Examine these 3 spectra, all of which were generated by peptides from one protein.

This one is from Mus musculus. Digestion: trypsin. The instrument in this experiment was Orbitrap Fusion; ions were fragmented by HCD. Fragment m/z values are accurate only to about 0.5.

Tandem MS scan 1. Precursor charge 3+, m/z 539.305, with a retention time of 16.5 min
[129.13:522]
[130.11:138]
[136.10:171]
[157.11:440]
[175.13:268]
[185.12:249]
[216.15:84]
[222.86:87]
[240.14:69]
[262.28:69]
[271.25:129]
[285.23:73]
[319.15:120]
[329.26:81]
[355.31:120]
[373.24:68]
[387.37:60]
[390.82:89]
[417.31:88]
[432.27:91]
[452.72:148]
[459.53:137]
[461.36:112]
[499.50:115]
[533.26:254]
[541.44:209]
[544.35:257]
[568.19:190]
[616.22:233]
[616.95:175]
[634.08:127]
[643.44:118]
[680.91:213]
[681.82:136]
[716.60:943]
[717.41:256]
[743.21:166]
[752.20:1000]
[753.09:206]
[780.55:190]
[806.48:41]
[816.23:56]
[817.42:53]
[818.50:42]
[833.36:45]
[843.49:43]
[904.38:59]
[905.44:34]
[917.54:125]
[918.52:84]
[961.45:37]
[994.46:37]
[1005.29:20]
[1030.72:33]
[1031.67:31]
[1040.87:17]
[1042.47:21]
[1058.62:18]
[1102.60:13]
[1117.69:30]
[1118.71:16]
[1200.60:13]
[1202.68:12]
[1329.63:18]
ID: IAAENSLHHVLQKR
Reliability: 99%
Not ruled out: none found
Explained peaks:
175.13 → y1+ +R
216.15 → y3++ +QK
544.35 → y4+ +L
643.44 → y5+ +V
780.55 → y6+ +H
390.82 → y6++
917.54 → y7+ +H
459.53 → y7++
1030.72 → y8+ +L
1117.69 → y9+ +S
373.24 → y9+++
616.22 → y10++ +N
680.91 → y11++ +E
716.60 → y12++ +A
752.20 → y13++ +A
185.12 → b2+ +IA
285.23 → y2-H2O+
568.19 → b6-H2O+
157.11 → a2+ or y1-H2O+
533.26 → parent-H2O+++
918.52 → y7+ M+1
1118.71 → y9+ M+1

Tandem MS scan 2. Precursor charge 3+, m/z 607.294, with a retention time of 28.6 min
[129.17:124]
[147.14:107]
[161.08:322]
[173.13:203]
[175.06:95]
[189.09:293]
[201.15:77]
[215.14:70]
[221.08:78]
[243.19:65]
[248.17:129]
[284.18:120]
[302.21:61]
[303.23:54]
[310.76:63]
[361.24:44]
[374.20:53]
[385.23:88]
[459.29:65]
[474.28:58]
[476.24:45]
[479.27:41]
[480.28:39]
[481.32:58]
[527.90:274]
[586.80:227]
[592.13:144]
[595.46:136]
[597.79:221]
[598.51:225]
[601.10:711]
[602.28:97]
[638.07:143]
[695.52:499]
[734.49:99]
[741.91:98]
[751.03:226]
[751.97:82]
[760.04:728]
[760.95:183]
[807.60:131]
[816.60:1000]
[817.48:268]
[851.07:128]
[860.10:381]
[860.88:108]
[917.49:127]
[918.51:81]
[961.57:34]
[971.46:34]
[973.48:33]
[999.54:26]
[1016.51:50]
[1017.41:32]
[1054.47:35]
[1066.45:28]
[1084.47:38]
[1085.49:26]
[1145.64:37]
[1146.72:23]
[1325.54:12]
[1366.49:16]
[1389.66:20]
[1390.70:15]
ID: TSLEDEEVFEQKHTK
Reliability: 99%
Not ruled out: none found
Explained peaks:
147.14 → y1+ +K
248.17 → y2+ +T
385.23 → y3+ +H
917.49 → y7+
459.29 → y7++
1016.51 → y8+ +V
1145.64 → y9+ +E
638.07 → y10++ +E
1389.66 → y11+ +D
695.52 → y11++
760.04 → y12++ +E
816.60 → y13++ +L
860.10 → y14++ +S
189.09 → b2+ +TS
302.21 → b3+ +L
129.17 → y1-H2O+
999.54 → y8-NH3+
751.03 → y12-H2O++
807.60 → y13-H2O++
851.07 → y14-H2O++
284.18 → b3-H2O+
161.08 → a2+
601.10 → parent-H2O+++
918.51 → y7+ M+1
1017.41 → y8+ M+1
1146.72 → y9+ M+1
1390.70 → y11+ M+1

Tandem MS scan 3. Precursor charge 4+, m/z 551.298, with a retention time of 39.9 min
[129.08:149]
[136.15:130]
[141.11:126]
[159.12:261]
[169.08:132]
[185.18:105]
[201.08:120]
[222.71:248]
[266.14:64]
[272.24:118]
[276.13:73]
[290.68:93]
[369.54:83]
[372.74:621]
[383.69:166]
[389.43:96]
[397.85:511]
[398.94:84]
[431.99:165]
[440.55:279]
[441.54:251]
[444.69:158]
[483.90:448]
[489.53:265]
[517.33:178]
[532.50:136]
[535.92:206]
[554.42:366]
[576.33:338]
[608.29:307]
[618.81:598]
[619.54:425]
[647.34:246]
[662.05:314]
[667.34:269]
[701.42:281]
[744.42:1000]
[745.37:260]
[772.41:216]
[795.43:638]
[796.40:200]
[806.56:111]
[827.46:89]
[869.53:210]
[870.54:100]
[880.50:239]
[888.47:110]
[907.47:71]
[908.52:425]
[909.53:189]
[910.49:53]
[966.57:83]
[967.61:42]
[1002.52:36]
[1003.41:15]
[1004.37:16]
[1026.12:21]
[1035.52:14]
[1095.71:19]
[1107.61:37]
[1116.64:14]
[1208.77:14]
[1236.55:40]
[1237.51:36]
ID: TNRVHWIAEEPPAALVRDK
Reliability: 99%
Not ruled out: none found
Explained peaks:
517.33 → y4+
701.42 → y6+ +AL
772.41 → y7+ +A
869.53 → y8+ +P
966.57 → y9+ +P
483.90 → y9++
1095.71 → y10+ +E
532.50 → y14+++
608.29 → b5+
397.85 → b6++ +W
907.47 → b7+ +I
1107.61 → b9+ +AE
554.42 → b9++
1236.55 → b10+ +E
618.81 → b10++
667.34 → b11++ +P
129.08 → y1-H2O+
159.12 → immonium W
870.54 → y8+ M+1
967.61 → y9+ M+1
1237.51 → b10+ M+1

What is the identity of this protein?
Mitochondrial tRNA-specific 2-thiouridylase 1 (Trmu, Q9DAT5).

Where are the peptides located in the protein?
TSLEDEEVFEQKHTK (131-145), IAAENSLHHVLQKR (203-216), TNRVHWIAEEPPAALVRDK (307-325).

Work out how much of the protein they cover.
The covered part amounts to 48 of 417 residues (12%).